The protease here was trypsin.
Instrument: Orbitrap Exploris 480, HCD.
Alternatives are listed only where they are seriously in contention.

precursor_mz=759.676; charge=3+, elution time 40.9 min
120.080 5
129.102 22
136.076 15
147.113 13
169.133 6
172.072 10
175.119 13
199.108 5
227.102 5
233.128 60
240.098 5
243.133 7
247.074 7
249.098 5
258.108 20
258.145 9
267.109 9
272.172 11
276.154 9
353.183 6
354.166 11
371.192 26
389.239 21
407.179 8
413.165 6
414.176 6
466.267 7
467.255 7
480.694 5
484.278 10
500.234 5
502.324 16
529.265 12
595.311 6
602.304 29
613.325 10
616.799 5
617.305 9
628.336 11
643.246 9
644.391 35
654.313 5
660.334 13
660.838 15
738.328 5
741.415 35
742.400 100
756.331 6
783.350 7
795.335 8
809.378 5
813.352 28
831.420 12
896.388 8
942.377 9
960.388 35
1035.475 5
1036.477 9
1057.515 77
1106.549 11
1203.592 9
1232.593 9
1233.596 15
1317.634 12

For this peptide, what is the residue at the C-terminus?
That is lysine (K).

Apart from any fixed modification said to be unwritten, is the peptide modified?
Yep: oxidation on M8.

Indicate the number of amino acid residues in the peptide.
The peptide has 19 residues.

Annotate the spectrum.
y(9) = 1057.515 | b(8) = 960.388 | b(7) = 813.352 | internal EQL = 371.192 | y(1)-H2O = 129.102 | Y immonium = 136.076 | y(1) = 147.113 | y(9)(2+) = 529.265 | y(11) = 1317.634 | y(7) = 831.420 | y(5)-NH3 = 628.336 | b(8)-H2O = 942.377 | y(2)-NH3 = 258.145 | b(2) = 267.109 | b(5) = 643.246 | b(7)-H2O = 795.335 | b(8)-CH4SO = 896.388 | b(7)(2+) = 407.179 | internal EQL-H2O = 353.183 | b(6) = 756.331 | internal PEGE = 413.165 | b(3) = 414.176 | F immonium = 120.080 | b(2)-H2O = 249.098 | internal PEGEQL = 654.313 | y(14)-NH3(2+) = 809.378 | b(8)(2+) = 480.694 | internal EQLE = 500.234

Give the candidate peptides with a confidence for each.
#1 EHFDNLGM[Oxidation]PYPEGEQLEQK - 0.98

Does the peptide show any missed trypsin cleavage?
No site was missed.

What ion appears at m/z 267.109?
The annotation at m/z 267.109 is b(2), which stands for the first 2 residues (EH), charge 1+.